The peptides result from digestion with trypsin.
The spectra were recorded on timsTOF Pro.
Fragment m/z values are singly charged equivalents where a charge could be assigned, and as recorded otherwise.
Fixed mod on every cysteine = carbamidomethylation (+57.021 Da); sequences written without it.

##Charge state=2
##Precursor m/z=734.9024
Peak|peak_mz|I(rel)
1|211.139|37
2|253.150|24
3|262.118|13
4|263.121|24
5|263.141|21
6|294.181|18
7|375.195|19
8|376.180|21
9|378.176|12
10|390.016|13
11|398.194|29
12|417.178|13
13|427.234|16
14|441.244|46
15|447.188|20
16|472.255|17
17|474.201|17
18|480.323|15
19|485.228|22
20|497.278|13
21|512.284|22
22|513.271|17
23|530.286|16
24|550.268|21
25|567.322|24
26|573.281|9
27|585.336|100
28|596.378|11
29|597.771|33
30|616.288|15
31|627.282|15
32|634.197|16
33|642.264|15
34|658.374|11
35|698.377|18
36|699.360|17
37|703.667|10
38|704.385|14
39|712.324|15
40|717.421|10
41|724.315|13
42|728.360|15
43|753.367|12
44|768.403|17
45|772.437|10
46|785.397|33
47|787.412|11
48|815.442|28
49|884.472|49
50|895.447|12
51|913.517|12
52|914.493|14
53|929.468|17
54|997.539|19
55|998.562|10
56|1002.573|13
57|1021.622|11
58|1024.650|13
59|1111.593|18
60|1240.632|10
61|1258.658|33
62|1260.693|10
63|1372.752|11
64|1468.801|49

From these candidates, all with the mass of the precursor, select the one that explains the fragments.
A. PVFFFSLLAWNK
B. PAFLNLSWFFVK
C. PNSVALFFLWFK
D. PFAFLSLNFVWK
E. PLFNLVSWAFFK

Chosen: E (PLFNLVSWAFFK). Matched b and y ions: 0 for A, 0 for B, 1 for C, 0 for D and 11 for E.

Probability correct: 99%
Assigned peaks: b5 at 585.336, precursor at 1468.801, y7 at 884.472, y3 at 441.244, y10 at 1258.658, y6 at 785.397, b5-H2O at 567.322, y4 at 512.284, y8 at 997.539, y2 at 294.181, y5 at 698.377, y9 at 1111.593, b4 at 472.255, y10-H2O at 1240.632